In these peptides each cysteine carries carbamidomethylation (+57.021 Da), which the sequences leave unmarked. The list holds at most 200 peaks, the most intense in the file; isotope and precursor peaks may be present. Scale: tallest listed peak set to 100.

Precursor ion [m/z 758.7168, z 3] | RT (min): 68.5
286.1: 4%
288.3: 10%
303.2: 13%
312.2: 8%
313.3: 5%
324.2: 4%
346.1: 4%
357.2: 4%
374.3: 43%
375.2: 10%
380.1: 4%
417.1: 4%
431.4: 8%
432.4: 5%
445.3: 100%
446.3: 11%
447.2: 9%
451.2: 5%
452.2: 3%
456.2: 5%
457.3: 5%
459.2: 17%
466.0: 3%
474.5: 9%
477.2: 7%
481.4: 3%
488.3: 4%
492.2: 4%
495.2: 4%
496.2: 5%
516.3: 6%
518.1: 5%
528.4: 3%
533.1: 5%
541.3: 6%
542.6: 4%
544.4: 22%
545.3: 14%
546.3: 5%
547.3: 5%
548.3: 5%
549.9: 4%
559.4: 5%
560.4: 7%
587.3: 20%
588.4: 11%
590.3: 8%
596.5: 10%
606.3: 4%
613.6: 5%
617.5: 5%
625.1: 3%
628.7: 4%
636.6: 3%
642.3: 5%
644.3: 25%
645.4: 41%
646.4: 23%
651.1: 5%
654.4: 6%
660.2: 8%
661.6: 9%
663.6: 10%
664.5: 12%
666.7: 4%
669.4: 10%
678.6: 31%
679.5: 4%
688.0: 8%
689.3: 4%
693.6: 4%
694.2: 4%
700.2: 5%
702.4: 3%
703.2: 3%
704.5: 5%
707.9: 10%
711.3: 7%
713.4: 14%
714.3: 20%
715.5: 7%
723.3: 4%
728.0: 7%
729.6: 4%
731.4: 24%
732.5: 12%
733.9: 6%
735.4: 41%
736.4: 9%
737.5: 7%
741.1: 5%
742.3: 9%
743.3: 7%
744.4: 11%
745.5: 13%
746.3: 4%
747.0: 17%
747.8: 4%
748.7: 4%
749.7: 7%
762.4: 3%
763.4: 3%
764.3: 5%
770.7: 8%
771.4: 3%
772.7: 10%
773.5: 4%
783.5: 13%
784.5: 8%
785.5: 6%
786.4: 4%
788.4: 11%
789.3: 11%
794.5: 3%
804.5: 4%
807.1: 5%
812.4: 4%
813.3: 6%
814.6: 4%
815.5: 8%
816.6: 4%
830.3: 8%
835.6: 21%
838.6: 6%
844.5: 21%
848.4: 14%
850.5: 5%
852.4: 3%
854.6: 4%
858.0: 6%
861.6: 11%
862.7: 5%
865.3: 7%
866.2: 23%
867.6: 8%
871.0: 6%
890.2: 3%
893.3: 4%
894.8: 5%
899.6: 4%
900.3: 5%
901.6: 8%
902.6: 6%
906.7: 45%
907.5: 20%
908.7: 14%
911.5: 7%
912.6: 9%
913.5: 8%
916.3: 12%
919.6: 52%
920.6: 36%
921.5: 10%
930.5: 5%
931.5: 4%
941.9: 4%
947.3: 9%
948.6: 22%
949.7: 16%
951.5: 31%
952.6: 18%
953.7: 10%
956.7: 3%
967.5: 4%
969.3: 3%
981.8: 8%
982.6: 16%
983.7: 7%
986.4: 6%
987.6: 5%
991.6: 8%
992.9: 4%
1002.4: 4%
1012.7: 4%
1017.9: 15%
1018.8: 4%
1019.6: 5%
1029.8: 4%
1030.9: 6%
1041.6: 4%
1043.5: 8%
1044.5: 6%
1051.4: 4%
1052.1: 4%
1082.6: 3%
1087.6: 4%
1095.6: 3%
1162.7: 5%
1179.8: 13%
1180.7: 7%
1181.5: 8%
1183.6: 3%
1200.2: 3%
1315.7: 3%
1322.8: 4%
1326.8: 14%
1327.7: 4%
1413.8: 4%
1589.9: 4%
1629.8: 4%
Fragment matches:
y(2) 303.2
y(3) 374.3
y(4) 445.3
y(5) 544.4
y(6) 645.4
y(8) 861.6
y(9) 948.6
y(10) 1095.6
y(12)^2+ 678.6
y(14)^2+ 772.7
b(3) 312.2
b(4) 459.2
b(5) 516.3
b(6) 587.3
b(7) 644.3
b(8) 731.4
b(9) 788.4
b(10) 919.6
b(12) 1179.8
b(13) 1326.8
b(14) 1413.8
b(16) 1629.8
b(17)^2+ 866.2
y(7)-H2O 742.3
y(16)-H2O^2+ 835.6
b(8)-H2O 713.4
b(18)-H2O^2+ 906.7
y(8)^2+ or a(4) 431.4
y(16)^2+ or y(8)-NH3 844.5
y(3) M+1 375.2
y(4) M+1 446.3
b(8) M+1 732.5
y(8) M+1 862.7
b(10) M+1 920.6
y(9) M+1 949.7
b(12) M+1 1180.7
b(13) M+1 1327.7
Proposed peptide: VVIFGAGSGMPYFSTDTVAAQR
Posterior probability: 99%
Lower-ranked matches: -
Molecular formula: C102H156N26O31S
Theoretical neutral mass: 2273.1151 Da
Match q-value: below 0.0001
Protein's organism: Cutibacterium granulosum

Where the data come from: The sample comes from Cutibacterium granulosum DSM 20700. Peptides were generated by digestion with trypsin. The spectra come from Orbitrap Fusion Lumos, and fragmentation was by CID. Fragment tolerance: 0.5 m/z.